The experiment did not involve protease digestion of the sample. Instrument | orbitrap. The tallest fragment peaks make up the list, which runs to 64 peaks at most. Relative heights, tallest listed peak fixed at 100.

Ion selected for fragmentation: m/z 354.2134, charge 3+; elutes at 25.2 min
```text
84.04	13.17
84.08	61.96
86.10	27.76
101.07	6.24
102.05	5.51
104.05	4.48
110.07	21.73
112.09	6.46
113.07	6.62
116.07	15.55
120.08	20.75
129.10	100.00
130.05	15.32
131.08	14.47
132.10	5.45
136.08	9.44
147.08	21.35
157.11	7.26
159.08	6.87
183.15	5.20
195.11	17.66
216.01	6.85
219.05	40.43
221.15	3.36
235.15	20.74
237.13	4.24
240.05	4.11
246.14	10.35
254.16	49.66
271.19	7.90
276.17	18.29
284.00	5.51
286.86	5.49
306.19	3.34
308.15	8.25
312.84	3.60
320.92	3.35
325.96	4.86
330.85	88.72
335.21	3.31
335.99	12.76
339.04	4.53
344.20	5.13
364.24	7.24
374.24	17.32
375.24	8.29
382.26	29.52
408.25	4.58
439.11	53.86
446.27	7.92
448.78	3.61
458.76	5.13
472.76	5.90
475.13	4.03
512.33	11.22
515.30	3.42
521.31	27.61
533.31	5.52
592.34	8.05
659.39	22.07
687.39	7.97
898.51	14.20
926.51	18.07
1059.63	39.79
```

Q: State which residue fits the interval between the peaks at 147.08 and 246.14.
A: Measured gap 99.06 versus residue mass 99.07: a match to valine (V).

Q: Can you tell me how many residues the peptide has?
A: 9 residues.

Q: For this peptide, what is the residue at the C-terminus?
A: Glutamine [Q].

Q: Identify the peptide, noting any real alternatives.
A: RPKSAFKVQ, 99%

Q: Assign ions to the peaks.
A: imm. Q-17 84.04, imm. K-17 84.08, imm. Q 101.07, imm. R-17 112.09, imm. F 120.08, y1-17 130.05, y1 147.08, b4^2+ 235.15, b2-17 237.13, y2 246.14, b2 254.16, b6^2+ 344.20, b3-18 364.24, y3 374.24, int(FKV) 375.24, b3 382.26, b7^2+ 408.25, int(AFKV) 446.27, b8-18^2+ 448.78, y4 521.31, y5 592.34, a6 659.39, b6 687.39

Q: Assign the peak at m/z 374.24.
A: For m/z 374.24, the assignment is y3: the last 3 residues (KVQ), charge 1+.